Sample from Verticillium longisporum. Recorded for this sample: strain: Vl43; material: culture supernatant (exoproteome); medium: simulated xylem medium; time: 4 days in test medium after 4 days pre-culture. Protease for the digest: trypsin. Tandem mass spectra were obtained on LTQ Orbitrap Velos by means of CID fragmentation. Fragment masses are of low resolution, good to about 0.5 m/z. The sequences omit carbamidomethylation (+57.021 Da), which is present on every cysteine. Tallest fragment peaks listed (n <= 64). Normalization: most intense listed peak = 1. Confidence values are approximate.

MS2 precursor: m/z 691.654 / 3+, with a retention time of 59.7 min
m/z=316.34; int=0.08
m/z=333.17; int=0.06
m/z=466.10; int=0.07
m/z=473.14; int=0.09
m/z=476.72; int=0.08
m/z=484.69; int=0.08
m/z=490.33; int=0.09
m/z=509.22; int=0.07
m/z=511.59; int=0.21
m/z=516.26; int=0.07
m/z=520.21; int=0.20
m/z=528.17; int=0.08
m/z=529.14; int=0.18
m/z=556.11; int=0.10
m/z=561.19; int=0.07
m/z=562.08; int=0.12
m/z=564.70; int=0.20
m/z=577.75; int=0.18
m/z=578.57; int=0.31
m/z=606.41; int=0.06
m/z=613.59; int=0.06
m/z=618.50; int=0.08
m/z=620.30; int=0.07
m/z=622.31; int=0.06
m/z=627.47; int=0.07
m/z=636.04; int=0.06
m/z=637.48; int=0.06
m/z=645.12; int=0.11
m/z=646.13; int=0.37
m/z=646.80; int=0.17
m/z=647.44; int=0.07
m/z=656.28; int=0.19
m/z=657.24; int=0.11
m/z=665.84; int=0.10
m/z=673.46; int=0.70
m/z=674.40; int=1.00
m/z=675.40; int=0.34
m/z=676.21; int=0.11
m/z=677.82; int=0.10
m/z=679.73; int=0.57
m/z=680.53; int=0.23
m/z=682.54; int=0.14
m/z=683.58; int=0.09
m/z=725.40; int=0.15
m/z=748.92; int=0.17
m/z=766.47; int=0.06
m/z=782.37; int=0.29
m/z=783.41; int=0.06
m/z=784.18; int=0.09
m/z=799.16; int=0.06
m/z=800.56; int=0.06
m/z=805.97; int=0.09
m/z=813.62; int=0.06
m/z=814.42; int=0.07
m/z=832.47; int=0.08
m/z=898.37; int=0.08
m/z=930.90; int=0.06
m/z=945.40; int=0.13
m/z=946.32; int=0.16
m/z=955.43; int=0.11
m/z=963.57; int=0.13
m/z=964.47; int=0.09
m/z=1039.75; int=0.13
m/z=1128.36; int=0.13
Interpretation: QSLYEYTTAAYGFMNWK
Chance of being right: 90%
Modified residues: none; Theoretical neutral mass: 2071.9350 Da; Cleavages seen: 7 of 16; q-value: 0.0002; Precursor neutral mass: 2071.940 Da
Ion assignments:
m/z=316.34; int=0.08; annotation=?
m/z=333.17; int=0.06; annotation=y2
m/z=466.10; int=0.07; annotation=?
m/z=473.14; int=0.09; annotation=?
m/z=476.72; int=0.08; annotation=?
m/z=484.69; int=0.08; annotation=b8-H2O^2+
m/z=490.33; int=0.09; annotation=?
m/z=509.22; int=0.07; annotation=?
m/z=511.59; int=0.21; annotation=?
m/z=516.26; int=0.07; annotation=?
m/z=520.21; int=0.20; annotation=b9-H2O^2+
m/z=528.17; int=0.08; annotation=?
m/z=529.14; int=0.18; annotation=b9^2+
m/z=556.11; int=0.10; annotation=?
m/z=561.19; int=0.07; annotation=y4-NH3
m/z=562.08; int=0.12; annotation=?
m/z=564.70; int=0.20; annotation=b10^2+
m/z=577.75; int=0.18; annotation=?
m/z=578.57; int=0.31; annotation=y4
m/z=606.41; int=0.06; annotation=?
m/z=613.59; int=0.06; annotation=?
m/z=618.50; int=0.08; annotation=?
m/z=620.30; int=0.07; annotation=?
m/z=622.31; int=0.06; annotation=?
m/z=627.47; int=0.07; annotation=?
m/z=636.04; int=0.06; annotation=?
m/z=637.48; int=0.06; annotation=?
m/z=645.12; int=0.11; annotation=?
m/z=646.13; int=0.37; annotation=b11^2+
m/z=646.80; int=0.17; annotation=?
m/z=647.44; int=0.07; annotation=?
m/z=656.28; int=0.19; annotation=?
m/z=657.24; int=0.11; annotation=?
m/z=665.84; int=0.10; annotation=b12-H2O^2+
m/z=673.46; int=0.70; annotation=?
m/z=674.40; int=1.00; annotation=?
m/z=675.40; int=0.34; annotation=?
m/z=676.21; int=0.11; annotation=?
m/z=677.82; int=0.10; annotation=?
m/z=679.73; int=0.57; annotation=?
m/z=680.53; int=0.23; annotation=?
m/z=682.54; int=0.14; annotation=?
m/z=683.58; int=0.09; annotation=?
m/z=725.40; int=0.15; annotation=y5
m/z=748.92; int=0.17; annotation=?
m/z=766.47; int=0.06; annotation=b6-H2O
m/z=782.37; int=0.29; annotation=y6
m/z=783.41; int=0.06; annotation=y6 isotope
m/z=784.18; int=0.09; annotation=b6
m/z=799.16; int=0.06; annotation=?
m/z=800.56; int=0.06; annotation=?
m/z=805.97; int=0.09; annotation=?
m/z=813.62; int=0.06; annotation=?
m/z=814.42; int=0.07; annotation=?
m/z=832.47; int=0.08; annotation=?
m/z=898.37; int=0.08; annotation=?
m/z=930.90; int=0.06; annotation=?
m/z=945.40; int=0.13; annotation=y7
m/z=946.32; int=0.16; annotation=?
m/z=955.43; int=0.11; annotation=?
m/z=963.57; int=0.13; annotation=?
m/z=964.47; int=0.09; annotation=?
m/z=1039.75; int=0.13; annotation=?
m/z=1128.36; int=0.13; annotation=b10